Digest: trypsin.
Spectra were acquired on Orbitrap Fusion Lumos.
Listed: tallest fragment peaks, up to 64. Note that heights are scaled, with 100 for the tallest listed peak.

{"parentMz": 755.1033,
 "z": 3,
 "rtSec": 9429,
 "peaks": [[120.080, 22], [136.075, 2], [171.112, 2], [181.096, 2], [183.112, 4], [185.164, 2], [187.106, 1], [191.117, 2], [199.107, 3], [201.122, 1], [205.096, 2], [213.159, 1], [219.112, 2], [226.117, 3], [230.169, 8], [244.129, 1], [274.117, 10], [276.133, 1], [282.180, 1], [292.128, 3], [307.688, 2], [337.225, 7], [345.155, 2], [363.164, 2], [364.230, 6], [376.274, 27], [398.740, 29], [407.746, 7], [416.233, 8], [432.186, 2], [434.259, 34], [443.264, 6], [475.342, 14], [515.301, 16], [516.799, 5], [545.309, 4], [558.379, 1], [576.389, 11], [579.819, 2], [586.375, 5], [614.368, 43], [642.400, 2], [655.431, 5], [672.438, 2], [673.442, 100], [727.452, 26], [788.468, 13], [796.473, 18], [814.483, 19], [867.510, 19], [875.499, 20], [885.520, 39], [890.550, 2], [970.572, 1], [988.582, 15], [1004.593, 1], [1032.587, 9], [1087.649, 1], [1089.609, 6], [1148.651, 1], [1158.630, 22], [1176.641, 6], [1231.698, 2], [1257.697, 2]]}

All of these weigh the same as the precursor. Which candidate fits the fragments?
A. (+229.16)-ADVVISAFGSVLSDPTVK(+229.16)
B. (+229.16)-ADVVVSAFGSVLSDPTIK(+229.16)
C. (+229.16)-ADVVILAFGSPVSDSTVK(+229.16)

A

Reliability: 0.99
Marked peaks:
| m/z | ion |
|---|---|
| 376.27 | y1 |
| 475.34 | y2 |
| 576.39 | y3 |
| 673.44 | y4 |
| 337.23 | y4^2+ |
| 788.47 | y5 |
| 875.50 | y6 |
| 988.58 | y7 |
| 1087.65 | y8 |
| 1231.70 | y10 |
| 416.23 | b2 |
| 515.30 | b3 |
| 614.37 | b4 |
| 727.45 | b5 |
| 814.48 | b6 |
| 885.52 | b7 |
| 1032.59 | b8 |
| 1089.61 | b9 |
| 1176.64 | b10 |
| 558.38 | y3-18 |
| 655.43 | y4-18 |
| 970.57 | y7-18 |
| 796.47 | b6-18 |
| 867.51 | b7-18 |
| 1158.63 | b10-18 |
| 1257.70 | b11-18 |
| 586.38 | a4 |
| 1004.59 | a8 |
| 1148.65 | a10 |
| 171.11 | internal PT-28 |
| 181.10 | internal PT-18 |
| 183.11 | internal IS-18 |
| 185.16 | internal VI-28 |
| 187.11 | internal SV |
| 191.12 | internal AF-28 |
| 199.11 | internal PT |
| 201.12 | internal IS |
| 205.10 | internal FG |
| 213.16 | internal VI |
| 219.11 | internal AF |
| 226.12 | internal GSV-18 |
| 244.13 | internal GSV |
| 274.12 | internal FGS-18 |
| 276.13 | internal AFG |
| 292.13 | internal FGS |
| 363.16 | internal SAFG |
| 120.08 | F immonium |
| 230.17 | cleaved tag |